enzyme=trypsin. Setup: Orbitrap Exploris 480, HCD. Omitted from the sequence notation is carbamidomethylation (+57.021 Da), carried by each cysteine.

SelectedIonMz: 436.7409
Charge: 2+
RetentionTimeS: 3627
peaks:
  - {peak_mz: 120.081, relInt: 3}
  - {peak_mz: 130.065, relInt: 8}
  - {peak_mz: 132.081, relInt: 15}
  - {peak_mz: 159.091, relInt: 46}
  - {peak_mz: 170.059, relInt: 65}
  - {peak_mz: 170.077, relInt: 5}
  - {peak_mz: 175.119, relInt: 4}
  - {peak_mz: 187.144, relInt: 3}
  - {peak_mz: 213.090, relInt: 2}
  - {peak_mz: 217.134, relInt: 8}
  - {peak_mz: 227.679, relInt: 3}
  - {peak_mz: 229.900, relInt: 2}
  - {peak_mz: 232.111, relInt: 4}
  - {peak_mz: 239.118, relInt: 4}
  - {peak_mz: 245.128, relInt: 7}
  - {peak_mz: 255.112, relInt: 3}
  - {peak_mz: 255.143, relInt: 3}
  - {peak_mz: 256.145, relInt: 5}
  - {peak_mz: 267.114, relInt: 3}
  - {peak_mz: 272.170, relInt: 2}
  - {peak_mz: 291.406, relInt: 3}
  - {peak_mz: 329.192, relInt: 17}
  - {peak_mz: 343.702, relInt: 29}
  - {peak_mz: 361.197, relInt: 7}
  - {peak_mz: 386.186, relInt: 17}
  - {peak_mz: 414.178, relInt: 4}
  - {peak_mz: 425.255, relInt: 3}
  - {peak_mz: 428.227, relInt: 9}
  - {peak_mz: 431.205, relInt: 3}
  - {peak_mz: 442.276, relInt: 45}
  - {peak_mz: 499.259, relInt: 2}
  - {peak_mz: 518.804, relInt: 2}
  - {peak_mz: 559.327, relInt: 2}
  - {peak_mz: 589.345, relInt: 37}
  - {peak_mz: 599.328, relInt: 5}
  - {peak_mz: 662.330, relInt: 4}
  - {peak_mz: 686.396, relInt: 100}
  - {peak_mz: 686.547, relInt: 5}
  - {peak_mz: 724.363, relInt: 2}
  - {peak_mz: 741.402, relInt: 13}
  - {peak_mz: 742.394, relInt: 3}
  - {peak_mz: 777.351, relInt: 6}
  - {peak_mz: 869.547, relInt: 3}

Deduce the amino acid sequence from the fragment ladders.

The precursor sits at m/z 436.7409 with charge 2+, so the neutral mass is 871.467 Da.

y ladder from the C-terminus, baseline water + proton = 19.018:
y1 175.119: +156.101 = R
y2 272.170: +97.051 = P
y3 329.192: +57.022 = G
y4 442.276: +113.084 = L/I
y5 589.345: +147.069 = F
y6 686.396: +97.051 = P
Going from the last y ion to the whole peptide (MH+): 186.08 = W

The assignment is WPFLGPR, and calculation gives its mass as 871.470 Da. Telling L from I takes more than these masses.

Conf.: confident
Fragment ions: 686.396 y6, 159.091 W immonium, 442.276 y4, 589.345 y5, 343.702 y6²⁺, 329.192 y3, 428.227 prec-NH3²⁺, 217.134 internal PF-CO, 245.128 internal PF, 256.145 a2, 175.119 y1, 120.081 F immonium, 255.143 y2-NH3, 425.255 y4-NH3, 431.205 b3, 272.170 y2